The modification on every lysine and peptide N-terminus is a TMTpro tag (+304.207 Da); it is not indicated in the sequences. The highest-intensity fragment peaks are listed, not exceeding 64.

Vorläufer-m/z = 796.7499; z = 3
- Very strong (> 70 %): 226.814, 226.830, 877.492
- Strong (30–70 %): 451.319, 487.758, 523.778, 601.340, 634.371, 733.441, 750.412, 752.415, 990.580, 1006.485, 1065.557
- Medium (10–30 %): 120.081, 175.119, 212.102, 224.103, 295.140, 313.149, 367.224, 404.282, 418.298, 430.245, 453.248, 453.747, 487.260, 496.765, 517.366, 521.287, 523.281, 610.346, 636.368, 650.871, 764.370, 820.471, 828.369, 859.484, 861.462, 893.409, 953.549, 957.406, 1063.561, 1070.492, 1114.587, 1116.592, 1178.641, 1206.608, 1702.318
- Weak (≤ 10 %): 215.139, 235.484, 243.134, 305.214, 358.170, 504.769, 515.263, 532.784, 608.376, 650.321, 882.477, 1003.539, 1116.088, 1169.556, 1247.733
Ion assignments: y1+ +R at 175.12 | y7+ at 828.37 | y8+ +E at 957.41 | y9+ +L at 1070.49 | y10+ +V at 1169.56 | b2+ +SE at 521.29 | b3+ +I at 634.37 | b4+ +V at 733.44 | b5+ +S at 820.47 | b6+ +G at 877.49 | b7+ +I at 990.58 | y6-CH4SO+ at 650.32 | y7-CH4SO+ at 764.37 | y8-CH4SO+ at 893.41 | y11-CH4SO+ at 1206.61 | b6-H2O+ at 859.48 | Imm-F at 120.08 | whole tag at 305.21
Proposed peptides: {"SEIVSGIQTVLENSFM(ox)ASR": "99%"}
Formula: C96[13C]7H171N25[15N]2O35S; Calculated mass: 2387.2327 Da; Backbone bonds with an ion: 11 of 18; Protein's organism: Bdellovibrio bacteriovorus

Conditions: Material from Bdellovibrio bacteriovorus HD100 was analysed. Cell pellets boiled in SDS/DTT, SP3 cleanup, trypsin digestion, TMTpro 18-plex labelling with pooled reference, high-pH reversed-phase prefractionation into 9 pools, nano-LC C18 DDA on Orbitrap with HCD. Proteolysis was carried out with trypsin. Measured on Orbitrap Fusion Lumos.